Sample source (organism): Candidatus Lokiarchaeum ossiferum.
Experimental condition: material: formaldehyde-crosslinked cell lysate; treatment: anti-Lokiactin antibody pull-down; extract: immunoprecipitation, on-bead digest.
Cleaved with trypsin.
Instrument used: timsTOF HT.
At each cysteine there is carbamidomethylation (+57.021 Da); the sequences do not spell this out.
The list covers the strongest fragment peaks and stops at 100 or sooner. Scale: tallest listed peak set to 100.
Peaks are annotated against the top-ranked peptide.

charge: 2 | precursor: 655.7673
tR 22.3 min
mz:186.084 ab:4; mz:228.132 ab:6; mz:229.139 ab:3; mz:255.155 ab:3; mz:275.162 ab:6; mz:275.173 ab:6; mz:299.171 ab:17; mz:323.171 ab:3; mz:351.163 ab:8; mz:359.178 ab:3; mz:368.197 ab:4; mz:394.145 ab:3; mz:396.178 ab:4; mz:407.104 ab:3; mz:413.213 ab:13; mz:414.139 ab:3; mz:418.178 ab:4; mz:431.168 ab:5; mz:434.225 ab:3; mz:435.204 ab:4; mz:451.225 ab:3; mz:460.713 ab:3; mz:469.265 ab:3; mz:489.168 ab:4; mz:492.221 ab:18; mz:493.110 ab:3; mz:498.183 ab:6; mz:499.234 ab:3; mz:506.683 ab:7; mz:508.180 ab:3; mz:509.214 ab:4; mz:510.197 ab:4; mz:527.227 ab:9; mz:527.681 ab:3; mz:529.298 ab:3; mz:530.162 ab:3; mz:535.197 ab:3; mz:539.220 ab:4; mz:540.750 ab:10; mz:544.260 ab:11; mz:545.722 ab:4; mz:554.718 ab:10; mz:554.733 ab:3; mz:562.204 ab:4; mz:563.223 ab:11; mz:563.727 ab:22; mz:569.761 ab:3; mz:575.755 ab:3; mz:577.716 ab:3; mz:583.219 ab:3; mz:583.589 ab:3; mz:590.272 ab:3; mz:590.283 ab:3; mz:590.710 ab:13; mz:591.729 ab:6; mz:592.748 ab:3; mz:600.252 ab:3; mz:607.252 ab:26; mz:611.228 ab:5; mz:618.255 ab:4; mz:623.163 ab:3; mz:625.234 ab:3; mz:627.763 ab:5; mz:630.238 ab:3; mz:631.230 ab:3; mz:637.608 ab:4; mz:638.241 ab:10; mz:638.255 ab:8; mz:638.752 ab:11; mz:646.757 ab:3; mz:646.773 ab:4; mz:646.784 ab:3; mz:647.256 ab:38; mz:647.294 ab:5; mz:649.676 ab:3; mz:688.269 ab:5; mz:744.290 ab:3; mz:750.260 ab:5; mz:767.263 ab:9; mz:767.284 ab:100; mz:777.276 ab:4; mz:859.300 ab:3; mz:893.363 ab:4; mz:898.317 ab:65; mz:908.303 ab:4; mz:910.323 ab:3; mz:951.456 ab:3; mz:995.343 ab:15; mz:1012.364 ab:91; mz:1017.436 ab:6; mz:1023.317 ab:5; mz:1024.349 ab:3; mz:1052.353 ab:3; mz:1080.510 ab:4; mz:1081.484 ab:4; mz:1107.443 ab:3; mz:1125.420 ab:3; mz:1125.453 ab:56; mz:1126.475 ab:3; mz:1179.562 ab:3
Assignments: y(3) +GAK (275.173) | y(4) +C (435.204) | y(5) +G (492.221) | y(6) +D (607.252) | y(7) +C (767.284) | y(8) +M (898.317) | y(9) +N (1012.364) | y(9)^2 (506.683) | y(10) +L (1125.453) | y(10)^2 (563.223) | b(3) +GQL (299.171) | b(4) +N (413.213) | b(5) +M (544.260) | y(4)-NH3 (418.178) | y(7)-NH3 (750.260) | y(9)-NH3 (995.343) | y(10)-H2O (1107.443) | y(10)-NH3^2 (554.718) | y(11)-H2O^2 (618.255) | b(5)-NH3 (527.227) | b(8)-NH3 (859.300) | parent-H2O^2 (646.757) | parent-NH3^2 (647.256) | int. LN (228.132) | int. MCD (407.104)
Assignment: GQLNMCDGCGAK
How sure: 99%
PTMs: only the fixed ones; From protein: Uncharacterized protein (NEF87_004536, A0ABY6HXJ6); Position in protein: 32-43; Protein's organism: Candidatus Lokiarchaeum; Observed mass: 1309.520 Da; Residues the ladder does not order: G1-Q2, G10-K12